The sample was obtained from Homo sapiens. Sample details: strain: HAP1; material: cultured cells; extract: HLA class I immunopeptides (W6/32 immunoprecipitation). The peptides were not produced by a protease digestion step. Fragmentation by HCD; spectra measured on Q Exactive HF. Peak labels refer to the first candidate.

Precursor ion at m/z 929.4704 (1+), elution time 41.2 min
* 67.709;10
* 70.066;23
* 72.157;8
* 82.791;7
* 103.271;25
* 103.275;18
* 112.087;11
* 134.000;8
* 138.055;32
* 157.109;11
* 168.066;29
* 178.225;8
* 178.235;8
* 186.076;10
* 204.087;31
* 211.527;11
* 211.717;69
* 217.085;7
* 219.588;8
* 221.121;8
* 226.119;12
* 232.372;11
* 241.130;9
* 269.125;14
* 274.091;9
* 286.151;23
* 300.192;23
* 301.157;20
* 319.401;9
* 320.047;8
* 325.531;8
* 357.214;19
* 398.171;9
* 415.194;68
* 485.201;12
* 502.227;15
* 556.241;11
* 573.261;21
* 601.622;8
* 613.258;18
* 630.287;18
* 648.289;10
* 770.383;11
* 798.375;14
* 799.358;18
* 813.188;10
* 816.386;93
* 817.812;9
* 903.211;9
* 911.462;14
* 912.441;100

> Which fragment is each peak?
[(300.192, "y3"), (357.214, "y4"), (217.085, "b2"), (502.227, "b4"), (573.261, "b5"), (630.287, "b6"), (798.375, "b8"), (485.201, "b4-NH3"), (556.241, "b5-NH3"), (613.258, "b6-NH3"), (770.383, "a8"), (911.462, "parent-H2O"), (912.441, "parent-NH3"), (226.119, "internal-GAP"), (415.194, "internal-EER"), (70.066, "immonium P"), (112.087, "immonium R-NH3")]

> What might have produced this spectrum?
SEERAGAPL [95%]

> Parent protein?
T-box transcription factor TBX2 (TBX2, Q13207), residues 368 to 376.

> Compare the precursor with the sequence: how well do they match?
The calculated m/z equals 929.4687; accordingly, the error equals +1.8 ppm.